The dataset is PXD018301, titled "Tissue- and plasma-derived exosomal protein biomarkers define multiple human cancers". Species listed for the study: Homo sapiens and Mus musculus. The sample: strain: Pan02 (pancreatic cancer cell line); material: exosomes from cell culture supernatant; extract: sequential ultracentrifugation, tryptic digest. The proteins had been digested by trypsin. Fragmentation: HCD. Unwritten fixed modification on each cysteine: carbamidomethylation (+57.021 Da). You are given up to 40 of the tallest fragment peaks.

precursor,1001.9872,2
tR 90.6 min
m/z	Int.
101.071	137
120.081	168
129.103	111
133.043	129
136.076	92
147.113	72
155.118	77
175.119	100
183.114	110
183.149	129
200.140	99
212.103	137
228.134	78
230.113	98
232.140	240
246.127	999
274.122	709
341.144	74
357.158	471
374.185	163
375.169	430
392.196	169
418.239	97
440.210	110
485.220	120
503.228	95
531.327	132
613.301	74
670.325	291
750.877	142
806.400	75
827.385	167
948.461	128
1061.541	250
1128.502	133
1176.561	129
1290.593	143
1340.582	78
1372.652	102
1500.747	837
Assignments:
101.071  imm(Q)
129.103  y1-H2O
133.043  a1
147.113  y1
200.140  internal LN-CO
212.103  internal TQ-H2O
228.134  internal LN
230.113  internal TQ
246.127  a2
274.122  b2
357.158  b3-H2O
375.169  b3
418.239  y3
440.210  internal PLND
485.220  b4-H2O
503.228  b4
531.327  y4
750.877  y12(2+)
806.400  y13-NH3(2+)
948.461  y7
1061.541  y8
1176.561  y9
1500.747  y12
Interpretation: CLTQPLNDLCQELRDK
Conf.: 99%
Theoretical neutral mass: 2001.9612 Da | Explained intensity: 71% | Cleavages seen: 9 of 15 | Protein match: Retinoic acid early-inducible protein 1-epsilon (Raet1e, Q9CZQ6) | Residues: 88-103 | Taxon: Mus musculus | Order not shown by the fragments: C1-L2, P5-N7, C10-E12, R14-D15